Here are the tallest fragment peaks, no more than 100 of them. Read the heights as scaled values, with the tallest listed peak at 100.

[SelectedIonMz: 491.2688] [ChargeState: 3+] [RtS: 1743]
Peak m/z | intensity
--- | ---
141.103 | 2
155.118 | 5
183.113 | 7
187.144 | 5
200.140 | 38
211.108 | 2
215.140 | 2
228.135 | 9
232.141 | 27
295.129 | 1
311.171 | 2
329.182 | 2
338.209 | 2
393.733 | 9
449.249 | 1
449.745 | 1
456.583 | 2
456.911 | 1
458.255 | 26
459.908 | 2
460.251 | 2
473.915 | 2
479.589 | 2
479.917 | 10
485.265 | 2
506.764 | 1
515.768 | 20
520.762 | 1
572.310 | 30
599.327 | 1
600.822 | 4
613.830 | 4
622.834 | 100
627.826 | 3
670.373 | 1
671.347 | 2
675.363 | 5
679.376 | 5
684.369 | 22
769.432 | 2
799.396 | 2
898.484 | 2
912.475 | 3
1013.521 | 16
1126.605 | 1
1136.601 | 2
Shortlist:
1. NLTLDEGLRLDGR [0.99]
Modifications: none | Elemental formula: C61H106N20O22 | Backbone bonds with an ion: 8 of 12 | Taxon: Cellulophaga lytica | Residues the ladder does not order: G7-R9, L10-D11, G12-R13
Identified fragments:
y2 +GR	232.141
y4 +LD	460.251
y7^2 +GLR	393.733
y8^2 +E	458.255
y9^2 +D	515.768
y10^2 +L	572.310
y11^2 +T	622.834
y12^2 +L	679.376
b2 +NL	228.135
b3 +T	329.182
y5-NH3	599.327
y7-NH3	769.432
y8-H2O^2	449.249
y8-NH3^2	449.745
y9-H2O^2	506.764
y11-H2O^2	613.830
y12-H2O^2	670.373
b2-NH3	211.108
b3-H2O	311.171
a2	200.140
prec-H2O^3	485.265
int(LT-CO)	187.144
int(LT)	215.140

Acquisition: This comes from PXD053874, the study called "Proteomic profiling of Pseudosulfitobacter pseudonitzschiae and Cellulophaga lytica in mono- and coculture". Organisms in this study: Cellulophaga lytica and Pseudosulfitobacter pseudonitzschiae. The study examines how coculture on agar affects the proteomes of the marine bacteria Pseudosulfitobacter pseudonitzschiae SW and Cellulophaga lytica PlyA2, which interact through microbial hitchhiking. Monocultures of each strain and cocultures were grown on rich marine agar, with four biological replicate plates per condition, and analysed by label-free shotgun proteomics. The sample: material: cells from agar colonies; medium: RMAR agar (1.2% agar). Peptides were generated by digestion with trypsin. The spectra come from Orbitrap Exploris 480, and fragmentation was by HCD.